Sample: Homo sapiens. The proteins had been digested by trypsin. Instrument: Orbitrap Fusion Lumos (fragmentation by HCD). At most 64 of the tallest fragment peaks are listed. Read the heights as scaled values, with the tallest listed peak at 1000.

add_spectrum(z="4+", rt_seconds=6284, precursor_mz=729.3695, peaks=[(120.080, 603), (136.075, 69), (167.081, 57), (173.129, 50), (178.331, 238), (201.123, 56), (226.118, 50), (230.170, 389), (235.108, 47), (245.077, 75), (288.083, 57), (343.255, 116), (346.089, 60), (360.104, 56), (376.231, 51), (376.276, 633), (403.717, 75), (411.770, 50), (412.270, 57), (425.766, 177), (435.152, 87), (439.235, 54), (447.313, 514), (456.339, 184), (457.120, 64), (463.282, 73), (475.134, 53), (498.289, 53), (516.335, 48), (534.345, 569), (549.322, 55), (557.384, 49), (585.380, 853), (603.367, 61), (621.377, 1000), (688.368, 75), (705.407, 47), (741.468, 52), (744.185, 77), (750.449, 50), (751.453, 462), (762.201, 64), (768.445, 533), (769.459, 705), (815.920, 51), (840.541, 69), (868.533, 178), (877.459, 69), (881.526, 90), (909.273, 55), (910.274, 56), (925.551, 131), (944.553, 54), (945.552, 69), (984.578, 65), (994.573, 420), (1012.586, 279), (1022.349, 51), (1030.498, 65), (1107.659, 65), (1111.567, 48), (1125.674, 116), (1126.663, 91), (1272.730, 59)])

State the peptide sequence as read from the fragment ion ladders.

A precursor at m/z 729.3695 with charge 4+ means a neutral mass of 2913.449 Da.

y series, C-terminal end first, starting from the mass of water plus a proton (19.018):
y1 376.276: +357.258 = K(+229.16)
y2 447.313: +71.037 = A
y3 534.345: +87.032 = S
y4 621.377: +87.032 = S
y5 768.445: +147.068 = F
y6 881.526: +113.081 = L/I
y8 1111.567: +230.041 = a mass that would fit D + D
Remainder from the last y ion to MH+: 1802.89 = residues not identified by this step

b ladder, read from the N-terminal end, beginning with a proton (1.007):
b1 343.255: +342.248 = L/I with the terminal +229.16
b2 456.339: +113.084 = L/I
b3 585.380: +129.041 = E
b5 769.459: +184.079 = a gap (could be P + S, in either order)
b6 868.533: +99.074 = V
b7 925.551: +57.018 = G
b8 1012.586: +87.035 = S
b9 1125.674: +113.088 = L/I
b10 1272.730: +147.056 = F

From b 1272.730, y 1111.567 and the neutral mass: 531.17 = residues not identified by this step

Result: (+229.16)-LLE[184.079 Da]VGSLF[531.17 Da][230.041 Da]LFSSAK(+229.16), incomplete where a mass is shown. Any L could be I.

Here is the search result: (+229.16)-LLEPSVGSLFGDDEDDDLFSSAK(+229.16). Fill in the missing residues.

184.079: PS, 184.085 by calculation
531.17: GDDED, 531.145 by calculation
230.041: DD, 230.054 by calculation
Whole peptide: calculated 2913.454 Da, measured 2913.449.

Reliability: near certain, 99%
What each peak is:
621.377	y4
585.380	b3
769.459	b5
376.276	y1
120.080	imm F
534.345	y3
768.445	y5
447.313	y2
751.453	b5-H2O
994.573	b8-H2O
230.170	intact tag
1012.586	b8
456.339	b2
868.533	b6
925.551	b7
1125.674	b9
343.255	b1
881.526	y6
435.152	int. FGDD
245.077	int. DE
840.541	a6
1107.659	b9-H2O
603.367	y4-H2O
346.089	int. DDD
1272.730	b10
288.083	int. GDD
201.123	int. SL
360.104	int. DDE
741.468	a5
173.129	int. SL-CO
557.384	a3
1111.567	y8
516.335	y3-H2O
235.108	int. FS